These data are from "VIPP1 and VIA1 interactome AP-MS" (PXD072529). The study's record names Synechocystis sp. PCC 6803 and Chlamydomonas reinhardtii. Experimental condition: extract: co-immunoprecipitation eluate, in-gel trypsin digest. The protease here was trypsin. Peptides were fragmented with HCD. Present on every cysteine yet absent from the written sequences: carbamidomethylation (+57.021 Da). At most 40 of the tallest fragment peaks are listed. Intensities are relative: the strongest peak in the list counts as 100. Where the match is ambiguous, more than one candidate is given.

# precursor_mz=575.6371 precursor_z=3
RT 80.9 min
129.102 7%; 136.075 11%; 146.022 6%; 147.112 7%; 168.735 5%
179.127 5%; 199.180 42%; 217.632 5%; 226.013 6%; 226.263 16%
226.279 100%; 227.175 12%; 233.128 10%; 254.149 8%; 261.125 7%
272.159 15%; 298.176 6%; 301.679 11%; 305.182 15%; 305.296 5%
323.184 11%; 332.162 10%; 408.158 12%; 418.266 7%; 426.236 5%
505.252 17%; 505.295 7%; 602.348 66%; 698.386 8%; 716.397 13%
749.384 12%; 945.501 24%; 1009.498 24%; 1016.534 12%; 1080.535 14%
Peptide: LLSALM(ox)APYM(ox)PSLSAK (confident)
Explained intensity: 68%
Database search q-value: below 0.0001
Protein's organism: Chlamydomonas reinhardtii
Measured neutral mass: 1723.889 Da
Order not fixed by the main ion series: S3-M6, P8-Y9, S14-A15
What each peak is:
m/z 147.112: y1
m/z 305.182: y3
m/z 418.266: y4
m/z 505.295: y5
m/z 602.348: y6
m/z 301.679: y6^2
m/z 749.384: y7
m/z 1009.498: y9
m/z 505.252: y9^2
m/z 1080.535: y10
m/z 227.175: b2
m/z 716.397: b7
m/z 129.102: y1-H2O
m/z 945.501: y9-CH4SO
m/z 1016.534: y10-CH4SO
m/z 698.386: b7-H2O
m/z 199.180: a2
m/z 254.149: internal LSA-H2O
m/z 261.125: internal LM(ox)
m/z 272.159: internal LSA
m/z 298.176: internal PSL
m/z 332.162: internal ALM(ox)
m/z 408.158: internal PYM(ox)
m/z 136.075: imm(Y)